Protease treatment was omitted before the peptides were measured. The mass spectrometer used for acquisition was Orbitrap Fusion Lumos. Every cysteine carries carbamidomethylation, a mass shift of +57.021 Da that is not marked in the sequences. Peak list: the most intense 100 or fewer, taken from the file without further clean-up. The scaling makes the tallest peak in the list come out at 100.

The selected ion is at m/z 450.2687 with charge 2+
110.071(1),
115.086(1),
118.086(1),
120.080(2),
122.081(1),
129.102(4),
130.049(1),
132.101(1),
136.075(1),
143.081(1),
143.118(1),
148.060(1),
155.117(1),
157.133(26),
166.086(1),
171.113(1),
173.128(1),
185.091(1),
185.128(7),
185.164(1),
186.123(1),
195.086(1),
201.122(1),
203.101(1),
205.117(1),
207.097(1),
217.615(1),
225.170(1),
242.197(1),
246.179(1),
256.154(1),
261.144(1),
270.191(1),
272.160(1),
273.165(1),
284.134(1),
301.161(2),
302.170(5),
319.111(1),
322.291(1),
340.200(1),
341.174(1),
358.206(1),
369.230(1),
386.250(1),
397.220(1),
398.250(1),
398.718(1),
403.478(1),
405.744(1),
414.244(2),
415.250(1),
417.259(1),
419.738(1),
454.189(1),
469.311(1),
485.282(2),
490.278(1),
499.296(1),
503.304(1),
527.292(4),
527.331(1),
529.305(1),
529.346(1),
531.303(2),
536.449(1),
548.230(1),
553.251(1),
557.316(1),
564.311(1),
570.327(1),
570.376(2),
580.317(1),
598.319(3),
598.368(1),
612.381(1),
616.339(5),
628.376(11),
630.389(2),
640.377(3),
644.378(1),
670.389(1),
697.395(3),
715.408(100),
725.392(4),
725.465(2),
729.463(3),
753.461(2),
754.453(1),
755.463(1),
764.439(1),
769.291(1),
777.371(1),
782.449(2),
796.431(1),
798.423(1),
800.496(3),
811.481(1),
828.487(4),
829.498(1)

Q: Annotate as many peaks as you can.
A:
- 118.086: y1
- 205.117: y2
- 302.170: y3
- 628.376: y6
- 715.408: y7
- 358.206: y7++
- 828.487: y8
- 185.128: b2
- 272.160: b3
- 485.282: b5
- 598.368: b6
- 782.449: b8
- 697.395: y7-H2O
- 405.744: y8-H2O++
- 764.439: b8-H2O
- 157.133: a2
- 754.453: a8
- 173.128: internal LS-CO
- 185.091: internal PS
- 201.122: internal LS
- 242.197: internal RL-CO
- 270.191: internal RL
- 301.161: internal SGR
- 414.244: internal LSGR
- 273.165: b3 isotope
- 415.250: internal LSGR isotope
- 755.463: a8 isotope

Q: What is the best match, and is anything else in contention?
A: ALSGRLPSV
Posterior probability: 0.99
Could also be: -

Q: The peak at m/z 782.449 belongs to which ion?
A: It is b8 at m/z 782.449: the first 8 residues (ALSGRLPS), charge 1+.